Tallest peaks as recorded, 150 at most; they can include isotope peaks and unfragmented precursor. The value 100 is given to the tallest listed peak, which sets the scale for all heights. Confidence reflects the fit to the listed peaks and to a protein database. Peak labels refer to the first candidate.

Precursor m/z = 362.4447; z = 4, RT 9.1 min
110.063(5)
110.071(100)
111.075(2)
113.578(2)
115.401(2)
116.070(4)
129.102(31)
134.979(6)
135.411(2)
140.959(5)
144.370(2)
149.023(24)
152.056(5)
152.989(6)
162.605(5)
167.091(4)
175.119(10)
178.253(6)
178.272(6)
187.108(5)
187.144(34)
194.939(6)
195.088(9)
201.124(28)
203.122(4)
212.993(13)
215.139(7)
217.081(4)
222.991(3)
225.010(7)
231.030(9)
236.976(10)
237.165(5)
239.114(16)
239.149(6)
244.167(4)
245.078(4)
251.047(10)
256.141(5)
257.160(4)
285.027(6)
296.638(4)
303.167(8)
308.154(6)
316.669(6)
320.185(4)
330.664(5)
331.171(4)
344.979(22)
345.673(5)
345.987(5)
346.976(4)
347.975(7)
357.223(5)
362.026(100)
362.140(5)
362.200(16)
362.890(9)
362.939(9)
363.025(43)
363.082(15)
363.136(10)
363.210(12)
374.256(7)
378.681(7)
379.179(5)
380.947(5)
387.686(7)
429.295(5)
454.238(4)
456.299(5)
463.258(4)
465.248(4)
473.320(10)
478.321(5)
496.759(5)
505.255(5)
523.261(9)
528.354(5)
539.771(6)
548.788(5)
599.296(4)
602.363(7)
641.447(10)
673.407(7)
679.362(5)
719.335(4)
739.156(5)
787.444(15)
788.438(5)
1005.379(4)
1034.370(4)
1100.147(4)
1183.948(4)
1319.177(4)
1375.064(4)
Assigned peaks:
- 110.071: Imm-H
- 111.075: Imm-H isotope
- 201.124: y_2-NH3
- 237.165: y_4++
- 239.114: b_2
- 330.664: b_6++
- 357.223: y_3-NH3
- 374.256: y_3
- 378.681: b_7-H2O++
- 387.686: b_7++
- 454.238: y_8-NH3++
- 456.299: y_4-NH3
- 473.320: y_4
- 505.255: b_5-H2O
- 523.261: b_5
- 539.771: y_10-NH3++
- 602.363: y_5
- 673.407: y_6
- 679.362: b_12++
- 787.444: y_7
Call: HTINGHNAEVRKA
Reliability: almost certain, 99%
Modifications: none | Molecular formula: C60H99N23O19 | Theoretical neutral mass: 1445.7488 Da | Precursor mass error: +0.6 ppm | Source protein: Heterogeneous nuclear ribonucleoproteins A2/B1 (HNRNPA2B1, P22626) | Location: 175-187 | Protein's organism: Homo sapiens | Neutral mass: 1445.750 Da | Order taken from the database: H1-T2, I3-G5, R11-K12

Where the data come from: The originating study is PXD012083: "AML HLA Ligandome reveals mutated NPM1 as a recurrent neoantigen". Material from Homo sapiens was analysed. The study profiles HLA class I and class II (HLA-DR) ligandomes of primary acute myeloid leukemia tumor samples and two AML cell lines to look for endogenous neoantigens from recurrent shared mutations such as NPM1. Thirteen patient PBMC samples were each measured three times with complementary acquisition methods on an Orbitrap Elite, and the cell lines were measured on a Fusion Lumos. The sample: clinical group: acute myeloid leukemia; extract: HLA-bound peptides (immunoprecipitation). Prep note: protease digestion skipped. The fragments were produced by HCD.